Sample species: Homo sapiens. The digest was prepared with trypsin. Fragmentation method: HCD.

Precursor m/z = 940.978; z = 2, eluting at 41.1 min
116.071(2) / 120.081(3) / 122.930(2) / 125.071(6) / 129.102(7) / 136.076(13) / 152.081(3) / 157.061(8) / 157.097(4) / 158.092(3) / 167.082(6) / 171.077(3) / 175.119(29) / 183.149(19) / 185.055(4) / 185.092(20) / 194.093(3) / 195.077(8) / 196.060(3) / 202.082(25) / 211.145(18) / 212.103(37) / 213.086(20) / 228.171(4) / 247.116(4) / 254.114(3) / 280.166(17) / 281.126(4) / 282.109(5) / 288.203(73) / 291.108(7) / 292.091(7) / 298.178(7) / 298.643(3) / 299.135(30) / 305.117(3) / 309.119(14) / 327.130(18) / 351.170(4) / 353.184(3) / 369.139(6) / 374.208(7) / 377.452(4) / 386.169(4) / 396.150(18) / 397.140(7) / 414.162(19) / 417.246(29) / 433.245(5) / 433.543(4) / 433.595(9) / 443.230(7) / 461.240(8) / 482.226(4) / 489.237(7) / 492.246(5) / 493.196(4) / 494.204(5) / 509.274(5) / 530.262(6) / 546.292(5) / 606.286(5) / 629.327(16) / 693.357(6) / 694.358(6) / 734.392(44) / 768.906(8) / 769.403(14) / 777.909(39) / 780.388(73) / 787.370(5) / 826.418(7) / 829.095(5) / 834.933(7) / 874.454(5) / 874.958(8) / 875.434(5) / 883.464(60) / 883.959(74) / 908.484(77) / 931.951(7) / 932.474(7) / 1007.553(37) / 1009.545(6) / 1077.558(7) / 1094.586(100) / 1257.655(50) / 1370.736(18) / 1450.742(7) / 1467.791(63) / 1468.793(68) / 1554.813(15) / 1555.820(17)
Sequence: DPNSPLYSVKSFEELR, 99%
Modifications: none
Formula: C84H129N21O28
Calculated monoisotopic mass: 1879.9316 Da
Explained intensity: 87%
What each peak is:
mz,ion
1094.586,y9
908.484,y7
883.959,y15++ isotope
288.203,y2
780.388,y6
1468.793,y12 isotope
1467.791,y12
883.464,y15++
1257.655,y10
734.392,y12++
777.909,y13++
1007.553,y8
212.103,internal PN
299.135,a3
175.119,y1
417.246,y3
202.082,internal NS
185.092,a2
213.086,b2
414.162,b4
183.149,internal PL-CO
211.145,internal PL
327.130,b3
1370.736,y11
396.150,b4-H2O
280.166,internal SPL-H2O
1555.820,y13 isotope
629.327,y10++
1554.813,y13
309.119,b3-H2O
769.403,y13-NH3++
136.076,imm(Y)
461.240,internal SPLY
874.958,y15-NH3++
768.906,y13-H2O++
195.077,b2-H2O
834.933,y14++
1077.558,y9-NH3
826.418,y14-NH3++
397.140,b4-NH3
1450.742,y12-NH3
374.208,internal PLY
298.178,internal SPL
693.357,y5
509.274,internal PNSPL
492.246,internal KSFE
787.370,b7
606.286,b6-H2O
546.292,y4
874.454,y15-H2O++
386.169,a4
228.171,internal VK
493.196,internal SFEE
120.081,imm(F)
158.092,y1-NH3